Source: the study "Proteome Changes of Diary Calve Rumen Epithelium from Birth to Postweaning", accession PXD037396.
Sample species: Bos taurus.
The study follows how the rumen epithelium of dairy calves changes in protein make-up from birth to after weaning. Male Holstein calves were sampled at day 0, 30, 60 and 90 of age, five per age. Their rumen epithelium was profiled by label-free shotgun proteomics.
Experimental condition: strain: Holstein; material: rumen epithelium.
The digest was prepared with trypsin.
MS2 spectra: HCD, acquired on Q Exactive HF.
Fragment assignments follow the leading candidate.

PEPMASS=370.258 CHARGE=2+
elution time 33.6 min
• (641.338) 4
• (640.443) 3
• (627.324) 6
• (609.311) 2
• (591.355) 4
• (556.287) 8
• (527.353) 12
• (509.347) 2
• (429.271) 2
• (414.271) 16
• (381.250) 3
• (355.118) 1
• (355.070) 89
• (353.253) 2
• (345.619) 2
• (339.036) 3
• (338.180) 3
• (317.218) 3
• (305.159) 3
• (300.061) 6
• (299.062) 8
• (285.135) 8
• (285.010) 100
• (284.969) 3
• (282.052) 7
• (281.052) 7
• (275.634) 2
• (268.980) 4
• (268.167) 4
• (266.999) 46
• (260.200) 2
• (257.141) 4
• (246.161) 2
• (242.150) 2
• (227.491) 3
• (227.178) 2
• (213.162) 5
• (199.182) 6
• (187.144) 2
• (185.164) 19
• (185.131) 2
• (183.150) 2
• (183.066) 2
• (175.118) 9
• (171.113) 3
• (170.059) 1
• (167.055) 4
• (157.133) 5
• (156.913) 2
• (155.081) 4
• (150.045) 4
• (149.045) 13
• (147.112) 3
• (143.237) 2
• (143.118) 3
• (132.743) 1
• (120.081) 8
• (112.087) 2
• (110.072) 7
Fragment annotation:
mz,ion
147.11,y1 +K
260.20,y2 +L
317.22,y3 +G
414.27,y4 +P
527.35,y5 +L
640.44,y6 +I
213.16,b2 +VI
185.16,a2
Peptide matches: {"VILPGLK": "highly likely, 90%"}
Chemical formula: C36H66N8O8
Theoretical neutral mass: 738.5004 Da
Explained intensity: 13%
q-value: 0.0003
Protein match: Structural maintenance of chromosomes flexible hinge domain-containing protein 1 (SMCHD1, A0AAA9RTW0)